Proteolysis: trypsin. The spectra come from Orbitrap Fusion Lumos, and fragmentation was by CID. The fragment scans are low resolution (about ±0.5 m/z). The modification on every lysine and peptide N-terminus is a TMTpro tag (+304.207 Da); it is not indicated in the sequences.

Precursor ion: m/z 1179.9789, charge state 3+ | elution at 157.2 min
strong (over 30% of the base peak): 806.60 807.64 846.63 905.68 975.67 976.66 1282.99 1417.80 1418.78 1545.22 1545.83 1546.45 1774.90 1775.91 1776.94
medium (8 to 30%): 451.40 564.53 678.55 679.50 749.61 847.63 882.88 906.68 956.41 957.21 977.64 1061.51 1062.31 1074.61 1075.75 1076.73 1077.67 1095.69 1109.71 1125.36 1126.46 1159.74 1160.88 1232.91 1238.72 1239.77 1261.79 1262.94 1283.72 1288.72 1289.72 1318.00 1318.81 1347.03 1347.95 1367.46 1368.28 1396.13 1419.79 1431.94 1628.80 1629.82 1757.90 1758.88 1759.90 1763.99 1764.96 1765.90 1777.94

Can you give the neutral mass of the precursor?
3536.915 Da, found by subtracting 1.00728 from the m/z and multiplying the difference by 3.

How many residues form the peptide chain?
27 residues.

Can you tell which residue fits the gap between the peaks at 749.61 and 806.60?
The gap is 56.99, which matches glycine (G), residue mass 57.02.

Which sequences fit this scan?
1) LDVTIEPSEEPLFPADELYGIVGANLK	firm

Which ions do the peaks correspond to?
| m/z | ion |
|---|---|
| 451.40 | y1 |
| 564.53 | y2 |
| 678.55 | y3 |
| 749.61 | y4 |
| 806.60 | y5 |
| 905.68 | y6 |
| 1075.75 | y8 |
| 1238.72 | y9 |
| 1763.99 | y14 |
| 882.88 | y14^2+ |
| 956.41 | y15^2+ |
| 1061.51 | y17^2+ |
| 1347.03 | y22^2+ |
| 846.63 | b5 |
| 975.67 | b6 |
| 1159.74 | b8 |
| 1288.72 | b9 |
| 1417.80 | b10 |
| 1774.90 | b13 |
| 807.64 | y5 13C |
| 906.68 | y6 13C |
| 1076.73 | y8 13C |
| 1289.72 | b9 13C |

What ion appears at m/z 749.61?
The ion observed at m/z 749.61 is y4. It represents the last 4 residues (ANLK), charge 1+.

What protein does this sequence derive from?
Methylcrotonoyl-CoA carboxylase beta chain, mitochondrial (MCCC2, Q9HCC0), residues 300 to 326.

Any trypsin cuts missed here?
Zero.

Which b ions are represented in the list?
b5, b6, b8, b9, b10 and b13.